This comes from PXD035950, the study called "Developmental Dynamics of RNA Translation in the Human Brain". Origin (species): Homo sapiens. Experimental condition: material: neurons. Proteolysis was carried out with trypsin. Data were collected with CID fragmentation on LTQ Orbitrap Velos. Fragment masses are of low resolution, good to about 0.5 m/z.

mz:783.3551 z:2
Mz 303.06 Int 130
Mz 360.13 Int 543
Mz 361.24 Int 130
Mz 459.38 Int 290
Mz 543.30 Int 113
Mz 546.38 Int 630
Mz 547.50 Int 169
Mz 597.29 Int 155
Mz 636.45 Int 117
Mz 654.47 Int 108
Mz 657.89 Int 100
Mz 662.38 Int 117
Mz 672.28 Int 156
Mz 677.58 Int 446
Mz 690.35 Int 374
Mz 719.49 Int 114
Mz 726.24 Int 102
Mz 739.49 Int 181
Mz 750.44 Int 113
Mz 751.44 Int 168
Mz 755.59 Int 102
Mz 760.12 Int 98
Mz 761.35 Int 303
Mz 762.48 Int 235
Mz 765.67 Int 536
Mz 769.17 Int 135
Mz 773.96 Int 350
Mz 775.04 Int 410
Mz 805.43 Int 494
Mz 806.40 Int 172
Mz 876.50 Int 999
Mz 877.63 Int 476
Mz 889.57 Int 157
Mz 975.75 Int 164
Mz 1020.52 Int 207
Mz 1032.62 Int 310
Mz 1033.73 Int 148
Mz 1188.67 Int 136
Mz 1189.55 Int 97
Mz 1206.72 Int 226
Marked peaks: 360.13: y(3)+ +GQR, 459.38: y(4)+ +V, 546.38: y(5)+ +S, 677.58: y(6)+ +M, 805.43: y(7)+ +Q, 876.50: y(8)+ +A, 1032.62: y(10)+ +GV, 690.35: b(6)+, 761.35: b(7)+ +A, 889.57: b(8)+ +Q, 1020.52: b(9)+ +M, 1206.72: b(11)+ +SV, 672.28: b(6)-H2O+, 1188.67: b(11)-H2O+, 662.38: a(6)+, 773.96: parent-H2O++, 361.24: y(3)+ M+1, 547.50: y(5)+ M+1, 806.40: y(7)+ M+1, 877.63: y(8)+ M+1, 1033.73: y(10)+ M+1
Sequence: GW[Dioxidation]EEGVAQMSVGQR
Estimated confidence: medium
Neutral mass: 1564.696 Da